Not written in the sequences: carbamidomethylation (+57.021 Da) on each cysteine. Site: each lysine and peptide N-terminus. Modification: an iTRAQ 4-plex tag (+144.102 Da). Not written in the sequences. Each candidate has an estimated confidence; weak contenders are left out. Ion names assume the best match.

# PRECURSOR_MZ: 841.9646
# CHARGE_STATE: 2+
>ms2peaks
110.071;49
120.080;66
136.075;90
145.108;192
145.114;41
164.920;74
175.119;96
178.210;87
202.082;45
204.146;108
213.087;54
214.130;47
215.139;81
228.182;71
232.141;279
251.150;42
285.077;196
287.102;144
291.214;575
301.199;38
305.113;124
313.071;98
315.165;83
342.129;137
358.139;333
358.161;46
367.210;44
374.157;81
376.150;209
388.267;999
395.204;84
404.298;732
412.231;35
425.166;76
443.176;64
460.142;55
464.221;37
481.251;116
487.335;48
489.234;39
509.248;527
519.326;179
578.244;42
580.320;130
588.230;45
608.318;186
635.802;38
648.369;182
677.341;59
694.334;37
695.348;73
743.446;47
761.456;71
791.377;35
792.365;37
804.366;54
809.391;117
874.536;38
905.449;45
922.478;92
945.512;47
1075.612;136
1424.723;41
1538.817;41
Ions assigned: 291.214 = y1 | 404.298 = y2 | 519.326 = y3 | 648.369 = y4 | 761.456 = y5 | 874.536 = y6 | 1075.612 = y8 | 232.141 = b1 | 395.204 = b2 | 509.248 = b3 | 608.318 = b4 | 695.348 = b5 | 809.391 = b6 | 922.478 = b7 | 743.446 = y5-H2O | 677.341 = b5-H2O | 791.377 = b6-H2O | 792.365 = b6-NH3 | 905.449 = b7-NH3 | 204.146 = a1 | 367.210 = a2 | 481.251 = a3 | 580.320 = a4 | 202.082 = internal SN | 315.165 = internal SNL | 358.161 = internal IED | 136.075 = immonium Y | 145.108 = whole tag
Ranking:
1) SYNVSNLIEDLK: firm
PTMs: only the fixed ones | Share of listed intensity explained: 54% | Protein's organism: Mus musculus | Order not fixed by the main ion series: none

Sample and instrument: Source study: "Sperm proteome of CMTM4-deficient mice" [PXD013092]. Sampled organism(s): Mus musculus. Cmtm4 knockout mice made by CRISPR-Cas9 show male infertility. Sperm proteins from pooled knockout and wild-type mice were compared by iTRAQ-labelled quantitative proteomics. Recorded for this sample: material: sperm; itraq mix: Cmtm4 knockout and wild type. The protease here was trypsin. The peptides were measured on Q Exactive.